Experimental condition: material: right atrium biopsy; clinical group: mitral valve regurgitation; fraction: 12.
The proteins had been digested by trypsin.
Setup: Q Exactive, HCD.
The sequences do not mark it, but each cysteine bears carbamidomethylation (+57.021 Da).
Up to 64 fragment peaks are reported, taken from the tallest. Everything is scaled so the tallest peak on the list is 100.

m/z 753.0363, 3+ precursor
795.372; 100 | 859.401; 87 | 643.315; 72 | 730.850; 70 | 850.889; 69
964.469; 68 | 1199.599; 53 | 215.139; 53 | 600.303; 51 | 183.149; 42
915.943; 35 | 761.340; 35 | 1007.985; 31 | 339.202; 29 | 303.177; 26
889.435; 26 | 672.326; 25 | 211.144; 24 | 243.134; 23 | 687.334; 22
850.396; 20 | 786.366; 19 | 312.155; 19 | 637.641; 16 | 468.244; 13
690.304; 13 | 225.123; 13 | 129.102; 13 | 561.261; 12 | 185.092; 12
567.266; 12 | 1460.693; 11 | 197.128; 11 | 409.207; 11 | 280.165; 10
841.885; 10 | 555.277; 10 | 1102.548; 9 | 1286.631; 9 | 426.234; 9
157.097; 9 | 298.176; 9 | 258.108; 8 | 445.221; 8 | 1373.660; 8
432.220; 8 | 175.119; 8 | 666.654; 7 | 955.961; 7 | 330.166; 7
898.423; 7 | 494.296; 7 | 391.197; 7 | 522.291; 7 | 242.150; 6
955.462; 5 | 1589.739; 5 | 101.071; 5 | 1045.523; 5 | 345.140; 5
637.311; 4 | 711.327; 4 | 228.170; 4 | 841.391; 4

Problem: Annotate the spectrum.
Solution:
* 795.372 = y15^2
* 859.401 = y16^2
* 643.315 = y18^3
* 730.850 = y14^2
* 850.889 = y16-NH3^2
* 964.469 = y18^2
* 1199.599 = y11
* 215.139 = a2
* 600.303 = y11^2
* 183.149 = int PL-CO
* 915.943 = y17^2
* 761.340 = y6
* 1007.985 = y19^2
* 339.202 = int PLQ
* 303.177 = y2
* 889.435 = y7
* 672.326 = y19^3
* 211.144 = int PL
* 243.134 = b2
* 687.334 = y13^2
* 850.396 = y16-H2O^2
* 786.366 = y15-H2O^2
* 312.155 = b3-H2O
* 468.244 = int PLQE
* 690.304 = y5
* 225.123 = b2-H2O
* 129.102 = int GV-CO
* 561.261 = y4
* 185.092 = int SP
* 1460.693 = y14
* 409.207 = b4-H2O
* 280.165 = int LSP-H2O
* 555.277 = int PLQES
* 1102.548 = y10
* 1286.631 = y12
* 426.234 = int SPLQ
* 157.097 = int GV
* 298.176 = int LSP
* 258.108 = int QE
* 445.221 = y7^2
* 1373.660 = y13
* 432.220 = y3
* 175.119 = y1
* 955.961 = y18-NH3^2
* 330.166 = b3
* 522.291 = b5-H2O
* 242.150 = int LQ
* 955.462 = y18-H2O^2
* 1589.739 = y15
* 101.071 = immonium Q
* 1045.523 = y9
* 345.140 = int QES
* 228.170 = int VK

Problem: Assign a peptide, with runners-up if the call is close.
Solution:
- ELSPLQESSSPGGVKAEEEQR (99%)